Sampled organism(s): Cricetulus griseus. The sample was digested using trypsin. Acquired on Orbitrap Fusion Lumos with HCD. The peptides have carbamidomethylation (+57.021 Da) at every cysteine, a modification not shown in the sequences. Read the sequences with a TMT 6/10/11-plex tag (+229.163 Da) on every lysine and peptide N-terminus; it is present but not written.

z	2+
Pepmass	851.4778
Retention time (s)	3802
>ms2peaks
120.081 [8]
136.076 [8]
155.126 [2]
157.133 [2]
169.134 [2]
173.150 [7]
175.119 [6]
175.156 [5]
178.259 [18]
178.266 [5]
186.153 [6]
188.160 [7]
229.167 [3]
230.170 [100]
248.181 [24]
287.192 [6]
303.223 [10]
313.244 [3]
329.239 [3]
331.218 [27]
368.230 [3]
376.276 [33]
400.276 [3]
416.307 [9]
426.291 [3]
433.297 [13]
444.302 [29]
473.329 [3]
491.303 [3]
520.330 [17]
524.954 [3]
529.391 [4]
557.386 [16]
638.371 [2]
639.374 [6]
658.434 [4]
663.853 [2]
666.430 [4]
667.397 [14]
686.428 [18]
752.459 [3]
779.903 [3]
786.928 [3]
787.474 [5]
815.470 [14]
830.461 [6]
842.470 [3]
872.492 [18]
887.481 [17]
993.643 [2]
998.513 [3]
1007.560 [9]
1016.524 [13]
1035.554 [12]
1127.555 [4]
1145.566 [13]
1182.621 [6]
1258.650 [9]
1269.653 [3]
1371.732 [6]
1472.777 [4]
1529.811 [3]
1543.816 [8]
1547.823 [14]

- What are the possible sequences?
  TLLEEGYFSGK
Probability correct: 0.99
Other candidates: -

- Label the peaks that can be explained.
  230.170  tag ion
376.276  y1
444.302  b2
331.218  b1
686.428  b4
872.492  b6
887.481  y6
520.330  y3
557.386  b3
815.470  b5
667.397  y4
1016.524  y7
1145.566  y8
433.297  y2
1035.554  b7
303.223  a1
1007.560  a7
1258.650  y9
416.307  a2
120.081  imm. F
136.076  imm. Y
1371.732  y10
830.461  y5
1182.621  b8
787.474  a5
529.391  a3
658.434  a4
1127.555  y8-H2O
998.513  y7-H2O
426.291  b2-H2O
1269.653  b9
842.470  p-H2O²⁺

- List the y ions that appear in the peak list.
  y1, y2, y3, y4, y5, y6, y7, y8, y9 and y10.

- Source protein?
  DNA mismatch repair protein (Msh6, A0A9J7JJD7), residues 634 to 644; it is shared, with other genes numbering 1.

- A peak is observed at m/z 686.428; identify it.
  m/z 686.428 = b4; the first 4 residues (TLLE), charge 1+.

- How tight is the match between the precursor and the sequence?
  The theoretical m/z is 851.4768, which gives an error of +1.2 ppm.